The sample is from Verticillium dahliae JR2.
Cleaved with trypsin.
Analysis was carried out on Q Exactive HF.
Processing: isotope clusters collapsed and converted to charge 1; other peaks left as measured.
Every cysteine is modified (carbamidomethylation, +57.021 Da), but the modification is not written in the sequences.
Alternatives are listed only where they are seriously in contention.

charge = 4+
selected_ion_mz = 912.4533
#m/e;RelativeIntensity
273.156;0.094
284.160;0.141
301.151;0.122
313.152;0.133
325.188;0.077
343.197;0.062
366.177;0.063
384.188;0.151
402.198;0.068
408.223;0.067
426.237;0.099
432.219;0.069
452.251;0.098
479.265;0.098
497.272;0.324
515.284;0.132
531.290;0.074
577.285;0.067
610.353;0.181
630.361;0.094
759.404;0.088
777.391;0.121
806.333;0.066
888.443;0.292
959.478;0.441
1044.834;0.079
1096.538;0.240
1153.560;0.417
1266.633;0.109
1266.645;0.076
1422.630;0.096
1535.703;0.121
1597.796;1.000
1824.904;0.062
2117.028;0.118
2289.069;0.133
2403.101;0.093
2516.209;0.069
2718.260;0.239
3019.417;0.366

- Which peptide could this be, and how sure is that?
  ATGATLLSTLSDLNGDEKFDPAYLGHAEEVVQER [high, 99%]

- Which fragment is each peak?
  a4 at 273.16 | b4 at 301.15 | internal GATL at 343.20 | b5-H2O at 384.19 | b5 at 402.20 | y3 at 432.22 | b6-H2O at 497.27 | b6 at 515.28 | y4 at 531.29 | y10++ at 577.29 | b7-H2O at 610.35 | y5 at 630.36 | y6 at 759.40 | y7 at 888.44 | y8 at 959.48 | y28+++ at 1044.83 | y9 at 1096.54 | y10 at 1153.56 | y11 at 1266.65 | y14 at 1597.80 | y18 at 2117.03 | y20 at 2289.07 | y21 at 2403.10 | y22 at 2516.21 | y24 at 2718.26 | y27 at 3019.42

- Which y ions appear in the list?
  y3, y4, y5, y6, y7, y8, y9, y10, y11, y14, y18, y20, y21, y22, y24, y27 and y28.